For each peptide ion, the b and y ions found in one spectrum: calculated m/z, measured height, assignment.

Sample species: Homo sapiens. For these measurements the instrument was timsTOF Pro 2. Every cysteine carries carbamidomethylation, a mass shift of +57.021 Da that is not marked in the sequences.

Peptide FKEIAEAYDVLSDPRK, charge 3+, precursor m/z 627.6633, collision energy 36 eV
276.17 44 b2
400.27 63 y3
405.21 58 b3
546.79 71 y9^2
602.33 100 y5
715.41 58 y6
738.89 67 y13^2
789.41 76 b7
814.48 59 y7
929.51 32 y8
952.48 22 b8
1067.50 58 b9
1092.57 38 y9
1166.57 24 b10

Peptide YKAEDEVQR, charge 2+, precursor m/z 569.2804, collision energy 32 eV
292.17 19 b2
363.20 27 b3
402.25 24 y3
492.25 43 b4
531.29 26 y4
607.27 23 b5
646.32 39 y5
736.31 31 b6
775.36 48 y6
835.38 22 b7
846.40 100 y7
963.44 8 b8
974.49 18 y8

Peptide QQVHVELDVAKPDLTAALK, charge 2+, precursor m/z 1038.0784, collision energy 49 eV
493.25 100 b4
616.40 70 y6
828.48 30 y8
956.58 32 y9
1027.61 75 y10
1048.54 37 b9
1241.71 42 y12
1354.79 52 y13
1483.84 72 y14

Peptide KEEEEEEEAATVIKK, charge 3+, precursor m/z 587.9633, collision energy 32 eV
330.23 53 y6^2
387.19 45 b3
388.29 28 y3
487.36 14 y4
494.79 70 y9^2
516.23 48 b4
516.70 48 b8^2
552.22 42 b9^2
587.74 100 b10^2
588.41 24 y5
645.27 60 b5
659.45 44 y6
730.48 46 y7
752.87 43 y13^2
774.32 51 b6
808.39 39 b14^2
817.39 46 y14^2
859.52 53 y8
903.36 7 b7
988.57 31 y9
1032.40 31 b8
1103.44 17 b9
1174.47 6 b10

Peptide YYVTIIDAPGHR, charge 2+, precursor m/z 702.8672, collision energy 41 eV
312.18 3 y2
327.13 63 b2
369.20 4 y3
426.20 21 b3
466.25 34 y4
527.25 21 b4
537.29 84 y5
640.33 6 b5
652.32 56 y6
753.42 2 b6
765.40 100 y7
868.45 3 b7
878.48 47 y8
939.48 2 b8
979.53 91 y9
1036.54 5 b9
1078.60 35 y10
1230.62 2 b11
1241.66 4 y11

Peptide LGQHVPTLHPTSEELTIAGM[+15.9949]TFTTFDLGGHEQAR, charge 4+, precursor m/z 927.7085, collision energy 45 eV
374.21 17 y3
436.23 83 b4
492.27 48 b9^2
535.30 95 b5
540.80 48 b10^2
634.84 79 b12^2
697.34 19 y6
754.36 58 y7
763.88 67 b14^2
820.43 58 b15^2
846.48 59 b8
863.90 38 y15^2
867.44 52 y8
892.41 55 y16^2
927.49 77 b17^2
927.93 100 y17^2
963.01 70 b18^2
982.47 40 y9
983.54 38 b9
984.47 52 y18^2
991.52 51 b19^2
1034.99 34 y19^2
1091.53 57 y20^2
1129.54 38 y10
1189.10 72 b22^2
1230.59 48 y11
1331.63 44 y12
1363.14 83 y25^2
1363.68 80 b25^2

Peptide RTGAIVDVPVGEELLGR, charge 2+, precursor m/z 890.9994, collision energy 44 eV
458.31 95 y4
587.35 62 y5
598.37 24 b6
713.39 100 b7
812.46 61 b8
872.48 56 y8
969.54 41 y9
1068.60 27 y10
1194.65 54 b12
1323.69 71 b13
1606.88 53 b16

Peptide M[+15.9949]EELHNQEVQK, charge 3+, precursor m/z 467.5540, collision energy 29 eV
277.09 49 b2
374.24 80 y3
406.13 100 b3
441.73 70 y7^2
498.27 47 y8^2
503.28 65 y4
514.21 92 b8^2
519.21 57 b4
562.79 99 y9^2
627.31 88 y10^2
631.34 40 y5
745.38 65 y6
770.31 84 b6
882.44 33 y7
1027.41 42 b8
1126.48 33 b9

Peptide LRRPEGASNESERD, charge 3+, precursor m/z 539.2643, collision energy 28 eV
290.15 72 y2
326.70 100 b5^2
434.24 83 b8^2
491.26 48 b9^2
506.22 21 y4
555.79 91 b10^2
749.31 34 y6
836.34 26 y7
1190.49 29 y11

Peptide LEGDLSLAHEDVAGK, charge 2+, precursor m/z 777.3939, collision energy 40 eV
275.17 38 y3
415.18 54 b4
489.27 100 y5
528.27 40 b5
615.30 73 b6
755.37 57 y7
826.41 33 y8
939.49 40 y9
1026.52 40 y10
1254.63 41 y12
1311.65 27 y13
1350.65 10 b13